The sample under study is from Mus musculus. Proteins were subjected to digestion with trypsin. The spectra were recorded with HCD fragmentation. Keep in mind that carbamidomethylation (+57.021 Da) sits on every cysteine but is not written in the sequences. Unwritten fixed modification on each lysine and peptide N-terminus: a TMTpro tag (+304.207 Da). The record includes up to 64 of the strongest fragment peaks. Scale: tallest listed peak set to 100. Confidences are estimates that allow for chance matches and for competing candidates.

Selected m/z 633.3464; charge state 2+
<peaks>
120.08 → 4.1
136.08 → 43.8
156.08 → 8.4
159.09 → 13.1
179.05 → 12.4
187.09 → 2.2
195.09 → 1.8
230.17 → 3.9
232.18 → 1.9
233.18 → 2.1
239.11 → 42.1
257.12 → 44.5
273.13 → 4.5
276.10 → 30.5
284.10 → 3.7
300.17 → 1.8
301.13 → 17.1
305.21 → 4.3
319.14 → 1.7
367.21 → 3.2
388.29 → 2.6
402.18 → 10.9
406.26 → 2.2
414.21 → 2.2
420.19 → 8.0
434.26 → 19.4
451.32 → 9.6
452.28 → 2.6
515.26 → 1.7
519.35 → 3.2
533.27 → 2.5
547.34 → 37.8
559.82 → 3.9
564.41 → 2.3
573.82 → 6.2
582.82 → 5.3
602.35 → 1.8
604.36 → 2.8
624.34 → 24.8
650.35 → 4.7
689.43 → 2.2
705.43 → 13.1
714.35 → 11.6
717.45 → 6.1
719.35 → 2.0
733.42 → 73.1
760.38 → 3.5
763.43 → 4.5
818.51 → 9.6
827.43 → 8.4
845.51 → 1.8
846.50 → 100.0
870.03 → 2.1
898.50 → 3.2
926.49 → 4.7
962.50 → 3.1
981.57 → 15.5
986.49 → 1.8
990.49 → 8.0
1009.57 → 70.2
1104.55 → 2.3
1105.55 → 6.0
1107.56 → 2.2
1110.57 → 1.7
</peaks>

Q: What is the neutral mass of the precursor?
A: 1264.678 Da, found by subtracting 1.00728 from the m/z and multiplying the difference by 2.

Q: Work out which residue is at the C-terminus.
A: Residue: threonine (T).

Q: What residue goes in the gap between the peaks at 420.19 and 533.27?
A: The match is leucine or isoleucine (L/I): gap 113.08, residue mass 113.08.

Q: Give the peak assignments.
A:
257.12 → y2+
420.19 → y3+
533.27 → y4+
719.35 → y5+
434.26 → b1+
547.34 → b2+
733.42 → b3+
846.50 → b4+
1009.57 → b5+
573.82 → b6++
239.11 → y2-H2O+
402.18 → y3-H2O+
515.26 → y4-H2O+
406.26 → a1+
519.35 → a2+
705.43 → a3+
818.51 → a4+
981.57 → a5+
624.34 → prec-H2O++
273.13 → int(YH-CO)
300.17 → int(LW)
301.13 → int(YH)
414.21 → int(LYH)
136.08 → immonium Y
159.09 → immonium W
305.21 → whole tag

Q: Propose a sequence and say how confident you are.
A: ELWLYHT
How sure: 99%

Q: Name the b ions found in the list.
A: b1, b2, b3, b4, b5 and b6.

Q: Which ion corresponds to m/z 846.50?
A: At m/z 846.50: b4+, corresponding to the first 4 residues (ELWL), charge 1+.

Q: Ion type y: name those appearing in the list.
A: y2, y3, y4 and y5.

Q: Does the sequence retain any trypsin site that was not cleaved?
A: There are none.